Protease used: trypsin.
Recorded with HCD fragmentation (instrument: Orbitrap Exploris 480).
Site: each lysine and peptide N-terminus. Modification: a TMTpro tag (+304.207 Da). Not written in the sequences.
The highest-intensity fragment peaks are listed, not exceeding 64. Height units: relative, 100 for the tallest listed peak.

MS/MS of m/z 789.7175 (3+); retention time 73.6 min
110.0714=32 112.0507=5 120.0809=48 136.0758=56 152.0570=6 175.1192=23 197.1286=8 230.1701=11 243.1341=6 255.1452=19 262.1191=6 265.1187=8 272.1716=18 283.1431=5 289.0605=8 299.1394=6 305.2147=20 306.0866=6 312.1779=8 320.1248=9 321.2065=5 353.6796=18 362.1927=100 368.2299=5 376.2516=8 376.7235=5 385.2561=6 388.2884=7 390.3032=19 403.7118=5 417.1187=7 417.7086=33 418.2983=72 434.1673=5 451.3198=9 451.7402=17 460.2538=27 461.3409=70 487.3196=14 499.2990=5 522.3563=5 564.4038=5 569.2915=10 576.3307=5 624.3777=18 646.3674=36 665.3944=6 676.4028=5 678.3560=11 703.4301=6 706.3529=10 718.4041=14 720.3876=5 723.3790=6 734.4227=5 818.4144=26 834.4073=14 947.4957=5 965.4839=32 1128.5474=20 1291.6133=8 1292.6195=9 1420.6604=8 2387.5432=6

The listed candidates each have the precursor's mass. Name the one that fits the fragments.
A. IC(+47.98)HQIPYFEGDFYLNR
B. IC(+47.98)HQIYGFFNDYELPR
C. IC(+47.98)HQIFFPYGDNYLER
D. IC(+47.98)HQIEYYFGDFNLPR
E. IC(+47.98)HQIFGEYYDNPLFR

Final answer: D, IC(+47.98)HQIEYYFGDFNLPR.

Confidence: fairly high
Labelled peaks: 110.0714 is imm(H), 120.0809 is imm(F), 136.0758 is imm(Y), 175.1192 is y1, 243.1341 is internal IE, 255.1452 is y2-NH3, 262.1191 is internal FN, 272.1716 is y2, 289.0605 is internal C(+47.98)H, 305.2147 is tag ion, 320.1248 is internal FGD, 353.6796 is b3++, 368.2299 is y3-NH3, 385.2561 is y3, 390.3032 is a1, 417.1187 is internal C(+47.98)HQ, 417.7086 is b4++, 418.2983 is b1, 434.1673 is internal GDFN, 499.2990 is y4, 569.2915 is b2, 646.3674 is y5, 678.3560 is a3, 706.3529 is b3, 818.4144 is y7, 834.4073 is b4, 947.4957 is b5, 965.4839 is y8, 1128.5474 is y9, 1291.6133 is y10, 1292.6195 is y10 isotope, 1420.6604 is y11